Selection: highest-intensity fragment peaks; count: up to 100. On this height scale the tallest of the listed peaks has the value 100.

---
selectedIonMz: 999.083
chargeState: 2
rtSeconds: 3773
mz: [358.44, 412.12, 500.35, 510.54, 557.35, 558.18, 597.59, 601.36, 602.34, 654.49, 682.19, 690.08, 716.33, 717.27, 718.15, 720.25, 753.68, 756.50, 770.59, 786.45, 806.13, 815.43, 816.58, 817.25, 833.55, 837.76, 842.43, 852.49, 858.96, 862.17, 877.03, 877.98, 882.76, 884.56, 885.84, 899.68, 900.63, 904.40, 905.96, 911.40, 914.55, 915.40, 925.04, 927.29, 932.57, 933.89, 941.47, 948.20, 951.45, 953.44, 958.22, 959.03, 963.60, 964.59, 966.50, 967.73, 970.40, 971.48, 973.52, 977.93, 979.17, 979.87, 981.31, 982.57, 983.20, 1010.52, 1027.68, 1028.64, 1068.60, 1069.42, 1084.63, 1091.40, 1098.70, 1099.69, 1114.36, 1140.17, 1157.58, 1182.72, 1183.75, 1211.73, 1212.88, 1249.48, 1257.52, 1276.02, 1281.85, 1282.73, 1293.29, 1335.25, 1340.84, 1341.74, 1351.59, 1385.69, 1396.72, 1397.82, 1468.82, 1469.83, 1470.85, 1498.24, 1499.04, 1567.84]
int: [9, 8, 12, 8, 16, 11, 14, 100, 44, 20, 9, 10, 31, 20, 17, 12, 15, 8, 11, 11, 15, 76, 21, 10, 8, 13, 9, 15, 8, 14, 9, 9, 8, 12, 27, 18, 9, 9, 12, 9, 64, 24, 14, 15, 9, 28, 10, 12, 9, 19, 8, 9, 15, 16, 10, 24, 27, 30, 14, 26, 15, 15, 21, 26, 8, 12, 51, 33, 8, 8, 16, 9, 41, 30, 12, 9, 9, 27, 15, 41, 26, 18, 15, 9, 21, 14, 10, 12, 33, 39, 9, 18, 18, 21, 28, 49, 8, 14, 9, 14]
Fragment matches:
y4 500.35
y5 +T 601.36
y6 +D 716.33
y7 +V 815.43
y8 +V 914.55
y9 +L 1027.68
y10 +A 1098.70
y11 +L 1211.73
y12 +E 1340.84
y13 +K 1468.82
y14 +V 1567.84
y16^2 +VT 884.56
b7 786.45
b8 +L 899.68
b11 +ALV 1182.72
b12 +V 1281.85
b8-17 882.76
y5 M+1 602.34
y7 M+1 816.58
b8 M+1 900.63
y8 M+1 915.40
y9 M+1 1028.64
y10 M+1 1099.69
b11 M+1 1183.75
y11 M+1 1212.88
b12 M+1 1282.73
Candidate peptides:
  TQVTVKELALVVDTPVER - 0.99
Cleavages seen: 12 of 17; Measured neutral mass: 1996.151 Da; Order taken from the database: T1-Q2, V3-T4, P15-R18

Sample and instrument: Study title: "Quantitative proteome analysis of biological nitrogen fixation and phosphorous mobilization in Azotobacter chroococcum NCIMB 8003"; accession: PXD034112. Experimental condition: organism: Azotobacter chroococcum; strain: NCIMB 8003; material: cells. The protein sample was treated with trypsin for digestion. Instrument used: Orbitrap Fusion. Fragmentation used: CID. Fragments were measured at unit resolution, so match them within 0.5 m/z.